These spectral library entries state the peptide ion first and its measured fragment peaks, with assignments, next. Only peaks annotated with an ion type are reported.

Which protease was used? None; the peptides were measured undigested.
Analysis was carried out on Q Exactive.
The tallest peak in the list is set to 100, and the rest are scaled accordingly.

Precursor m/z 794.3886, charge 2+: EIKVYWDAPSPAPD
141.102; 4 <int(AP-CO)>
157.097; 2 <int(PS-CO)>
159.092; 4 <imm. W>
169.097; 5 <int(AP)>
185.092; 5 <int(PS)>
215.139; 4 <a2>
231.098; 100 <y2>
256.130; 2 <int(APS)>
266.150; 8 <int(PAP)>
302.135; 4 <y3>
350.149; 2 <int(YW)>
353.183; 12 <int(APSP)>
399.187; 13 <y4>
452.286; 8 <b4-H2O>
470.299; 4 <b4>
536.214; 2 <int(YWDA)>
583.272; 8 <y6>
654.311; 5 <y7>
801.435; 5 <b6-H2O>
819.447; 3 <b6>
934.463; 2 <b7>
987.490; 2 <b8-H2O>
1005.503; 4 <b8>
1171.581; 4 <b10-H2O>
1189.587; 4 <b10>
1339.677; 4 <b12-H2O>
1357.686; 5 <b12>
How sure: confident

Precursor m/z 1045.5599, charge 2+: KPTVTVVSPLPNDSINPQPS
198.124; 16 <int(PQ-CO)>
201.124; 4 <int(TV)>
203.103; 62 <y2>
212.104; 5 <int(PN)>
226.119; 100 <int(PQ)>
226.155; 8 <b2>
298.176; 4 <int(PTV)>
327.130; 17 <int(PND)>
340.162; 24 <int(NPQ)>
411.188; 14 <y4-NH3>
414.161; 5 <int(PNDS)>
428.215; 43 <y4>
542.256; 8 <y5>
626.389; 25 <b6>
641.288; 32 <int(PNDSIN)>
707.444; 7 <b7-H2O>
718.397; 5 <b14^2>
725.455; 38 <b7>
794.479; 5 <b8-H2O>
812.488; 44 <b8>
1022.626; 55 <b10>
1348.744; 7 <b13>
1548.862; 17 <b15>
1644.896; 7 <b16-H2O>
1662.913; 41 <b16>
How sure: confident